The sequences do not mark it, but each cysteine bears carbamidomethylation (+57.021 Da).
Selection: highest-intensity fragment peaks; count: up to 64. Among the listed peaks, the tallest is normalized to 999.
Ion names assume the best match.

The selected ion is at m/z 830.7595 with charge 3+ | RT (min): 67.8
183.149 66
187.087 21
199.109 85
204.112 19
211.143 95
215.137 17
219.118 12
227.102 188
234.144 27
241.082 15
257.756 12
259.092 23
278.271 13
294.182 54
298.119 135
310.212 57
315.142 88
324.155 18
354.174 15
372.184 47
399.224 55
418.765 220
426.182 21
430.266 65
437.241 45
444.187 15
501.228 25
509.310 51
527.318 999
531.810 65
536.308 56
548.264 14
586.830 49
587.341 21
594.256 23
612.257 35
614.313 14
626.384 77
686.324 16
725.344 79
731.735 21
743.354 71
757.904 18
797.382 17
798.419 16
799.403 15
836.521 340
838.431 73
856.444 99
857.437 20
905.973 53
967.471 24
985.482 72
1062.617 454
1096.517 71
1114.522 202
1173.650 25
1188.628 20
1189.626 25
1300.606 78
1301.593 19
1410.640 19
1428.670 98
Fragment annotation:
* 234.144 = y2 +SK
* 430.266 = y4 +PV
* 527.318 = y5 +P
* 626.384 = y6 +V
* 836.521 = y8 +PL
* 418.765 = y8++
* 1062.617 = y10 +PE
* 531.810 = y10++
* 372.184 = b2 +EK[+114.0429]
* 501.228 = b3 +E
* 743.354 = b5 +EL
* 856.444 = b6 +I
* 985.482 = b7 +E
* 1114.522 = b8 +E
* 1300.606 = b9 +W
* 1428.670 = b10 +Q
* 509.310 = y5-H2O
* 1173.650 = y11-NH3
* 586.830 = y11-H2O++
* 354.174 = b2-H2O
* 612.257 = b4-H2O
* 725.344 = b5-H2O
* 838.431 = b6-H2O
* 967.471 = b7-H2O
* 1096.517 = b8-H2O
* 1410.640 = b10-H2O
* 183.149 = int. PL-CO
* 199.109 = int. PE-CO
* 211.143 = int. PL
* 227.102 = int. PE
* 241.082 = int. EE-H2O
* 259.092 = int. EE
* 294.182 = int. VPP
* 310.212 = int. PLV
* 315.142 = int. WQ
* 324.155 = int. PEP
* 437.241 = int. PEPL
* 444.187 = int. EWQ
* 536.308 = int. PEPLV
* 614.313 = int. K[+114.0429]EEL
ID: EK[+114.0429]EELIEEWQPEPLVPPVSK
Match confidence: 99%
PTMs: a diglycine remnant of ubiquitin on K2; Backbone bonds with an ion: 13 of 19; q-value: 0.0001; Source protein: Serine palmitoyltransferase 1 (Sptlc1, O35704); Taxon: Mus musculus

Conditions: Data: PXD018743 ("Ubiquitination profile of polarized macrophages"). Species of origin: Mus musculus. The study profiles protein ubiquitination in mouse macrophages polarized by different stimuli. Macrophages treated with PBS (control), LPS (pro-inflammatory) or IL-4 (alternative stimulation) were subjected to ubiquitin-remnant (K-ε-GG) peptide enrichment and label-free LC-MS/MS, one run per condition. The sample: material: macrophages; treatment: interleukin-4; extract: K-ε-GG ubiquitin remnant peptide enrichment. The digest was prepared with trypsin. Instrument = Q Exactive; fragmentation = HCD.